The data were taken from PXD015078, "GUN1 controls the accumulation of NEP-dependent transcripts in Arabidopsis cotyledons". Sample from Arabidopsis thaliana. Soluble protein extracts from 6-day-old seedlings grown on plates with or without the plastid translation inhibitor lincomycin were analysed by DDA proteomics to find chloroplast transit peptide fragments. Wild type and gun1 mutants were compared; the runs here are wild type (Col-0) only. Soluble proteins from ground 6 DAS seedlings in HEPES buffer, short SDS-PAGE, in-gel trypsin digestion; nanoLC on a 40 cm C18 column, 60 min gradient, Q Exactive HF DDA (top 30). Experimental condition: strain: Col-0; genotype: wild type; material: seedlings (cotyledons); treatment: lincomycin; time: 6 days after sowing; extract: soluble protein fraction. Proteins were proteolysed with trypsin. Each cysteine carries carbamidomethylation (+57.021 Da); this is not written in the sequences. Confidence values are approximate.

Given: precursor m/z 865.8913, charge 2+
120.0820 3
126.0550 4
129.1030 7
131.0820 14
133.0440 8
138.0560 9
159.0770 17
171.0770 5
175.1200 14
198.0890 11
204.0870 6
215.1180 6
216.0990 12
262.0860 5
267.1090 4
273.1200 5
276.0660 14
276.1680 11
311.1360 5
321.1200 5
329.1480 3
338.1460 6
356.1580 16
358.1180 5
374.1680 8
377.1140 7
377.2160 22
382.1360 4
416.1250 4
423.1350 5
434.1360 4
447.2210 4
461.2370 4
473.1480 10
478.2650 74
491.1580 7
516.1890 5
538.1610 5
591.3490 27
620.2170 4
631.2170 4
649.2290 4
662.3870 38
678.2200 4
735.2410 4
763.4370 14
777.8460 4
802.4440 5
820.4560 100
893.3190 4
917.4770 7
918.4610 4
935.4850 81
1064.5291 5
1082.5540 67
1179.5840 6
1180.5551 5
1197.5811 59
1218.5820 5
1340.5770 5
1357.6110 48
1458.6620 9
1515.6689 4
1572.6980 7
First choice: SAGGTCDFDGTAITTTR
Assignment confidence: 99%
Other candidates: none
Modifications: only the fixed ones
Chemical formula: C69H111N21O29S
Calculated mass: 1729.7577 Da
Explained intensity: 86%
Bonds covered: 15 of 16
Precursor neutral mass: 1729.768 Da
Fragment assignments: [(120.0820, "imm(F)"), (131.0820, "a2"), (133.0440, "imm(C(cam))"), (159.0770, "b2"), (175.1200, "y1"), (198.0890, "b3-H2O"), (216.0990, "b3"), (262.0860, "internal TC"), (273.1200, "b4"), (276.0660, "internal CD"), (276.1680, "y2"), (356.1580, "b5-H2O"), (374.1680, "b5"), (377.1140, "internal TCD"), (377.2160, "y3"), (423.1350, "internal CDF"), (434.1360, "internal GTCD"), (461.2370, "y4-NH3"), (478.2650, "y4"), (516.1890, "b6-H2O"), (538.1610, "internal CDFD"), (591.3490, "y5"), (631.2170, "b7-H2O"), (649.2290, "b7"), (662.3870, "y6"), (763.4370, "y7"), (777.8460, "y15-H2O²⁺"), (802.4440, "y8-H2O"), (820.4560, "y8"), (893.3190, "b9-H2O"), (917.4770, "y9-H2O"), (918.4610, "y9-NH3"), (935.4850, "y9"), (1082.5540, "y10"), (1180.5551, "y11-NH3"), (1197.5811, "y11"), (1340.5770, "y12-NH3"), (1357.6110, "y12"), (1458.6620, "y13"), (1515.6689, "y14"), (1572.6980, "y15")]